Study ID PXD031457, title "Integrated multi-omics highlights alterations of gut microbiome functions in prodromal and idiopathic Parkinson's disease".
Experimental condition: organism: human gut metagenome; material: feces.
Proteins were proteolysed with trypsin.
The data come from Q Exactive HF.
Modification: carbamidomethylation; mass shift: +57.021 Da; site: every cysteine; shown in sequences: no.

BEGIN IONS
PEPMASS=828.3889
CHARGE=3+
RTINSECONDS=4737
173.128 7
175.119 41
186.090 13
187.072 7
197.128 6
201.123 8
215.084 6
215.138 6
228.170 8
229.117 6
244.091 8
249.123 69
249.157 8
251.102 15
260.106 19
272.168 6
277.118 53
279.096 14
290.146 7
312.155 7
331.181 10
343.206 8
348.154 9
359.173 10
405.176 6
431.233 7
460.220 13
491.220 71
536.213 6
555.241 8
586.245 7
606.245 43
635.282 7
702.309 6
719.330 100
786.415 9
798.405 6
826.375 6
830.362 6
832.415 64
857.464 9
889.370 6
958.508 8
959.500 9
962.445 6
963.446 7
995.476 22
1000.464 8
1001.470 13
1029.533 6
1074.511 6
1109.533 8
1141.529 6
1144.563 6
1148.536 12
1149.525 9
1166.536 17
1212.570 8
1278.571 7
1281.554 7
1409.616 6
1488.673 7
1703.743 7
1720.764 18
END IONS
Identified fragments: 719.330 is y6 | 491.220 is y4 | 249.123 is a2 | 832.415 is y7 | 277.118 is b2 | 606.245 is y5 | 175.119 is y1 | 995.476 is y8 | 260.106 is internal AGM | 1720.764 is y15 | 1166.536 is y10 | 1148.536 is y10-H2O | 359.173 is internal AGMV | 348.154 is b3 | 959.500 is b9 | 555.241 is internal PVDQD | 228.170 is internal VK | 244.091 is internal DQ | 201.123 is internal ID-CO | 290.146 is y2 | 1703.743 is y15-NH3 | 312.155 is internal PVD | 635.282 is b6 | 1488.673 is b14 | 826.375 is b15^2 | 197.128 is internal PV | 702.309 is y6-NH3 | 1409.616 is y12 | 536.213 is b5 | 229.117 is internal ID | 405.176 is b4
Best candidate: FEAGMVKPVDQDGNYIIDSNDR [0.99]
Mods: none; Calculated mass: 2482.1435 Da; Matched intensity: 71%; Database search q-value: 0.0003; Order not shown by the fragments: F1-E2, P8-V9, Q11-D12, G13-N14, S19-N20